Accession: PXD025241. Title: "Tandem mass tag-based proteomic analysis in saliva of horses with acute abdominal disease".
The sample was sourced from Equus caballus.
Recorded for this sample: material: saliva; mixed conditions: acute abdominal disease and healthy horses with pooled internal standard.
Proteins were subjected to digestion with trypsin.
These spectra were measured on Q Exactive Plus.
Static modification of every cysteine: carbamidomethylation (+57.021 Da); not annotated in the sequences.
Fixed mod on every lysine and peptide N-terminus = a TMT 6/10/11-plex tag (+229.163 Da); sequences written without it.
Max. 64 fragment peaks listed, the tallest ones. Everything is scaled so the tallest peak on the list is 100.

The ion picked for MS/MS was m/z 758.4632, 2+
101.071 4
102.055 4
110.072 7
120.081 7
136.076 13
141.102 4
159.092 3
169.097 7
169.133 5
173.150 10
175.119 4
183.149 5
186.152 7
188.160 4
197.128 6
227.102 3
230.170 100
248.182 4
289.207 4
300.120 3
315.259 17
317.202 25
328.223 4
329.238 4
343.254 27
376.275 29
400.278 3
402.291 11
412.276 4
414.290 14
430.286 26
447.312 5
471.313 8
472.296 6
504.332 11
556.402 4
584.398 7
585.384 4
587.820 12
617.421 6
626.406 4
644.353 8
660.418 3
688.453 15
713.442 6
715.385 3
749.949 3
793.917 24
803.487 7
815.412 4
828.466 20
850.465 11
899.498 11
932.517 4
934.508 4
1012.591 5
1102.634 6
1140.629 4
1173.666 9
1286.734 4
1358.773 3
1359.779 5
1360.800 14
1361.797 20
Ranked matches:
1. LAGLEDALQK [0.99]
PTMs: only the fixed ones; Chemical formula: C62[13C]8H120N14[15N]2O20; Mass error: +2.9 ppm; Matched intensity: 51%; Cleavages seen: 9 of 9; Protein: IF rod domain-containing protein (F7D281); Precursor neutral mass: 1514.912 Da
Fragment assignments:
101.071: immonium Q
102.055: immonium E
230.170: tag ion
315.259: a1
343.254: b1
376.275: y1
414.290: b2
471.313: b3
504.332: y2
556.402: a4
584.398: b4
617.421: y3
688.453: y4
713.442: b5
749.949: parent-NH3++
803.487: y5
828.466: b6
899.498: b7
932.517: y6
1012.591: b8
1102.634: y8
1140.629: b9
1173.666: y9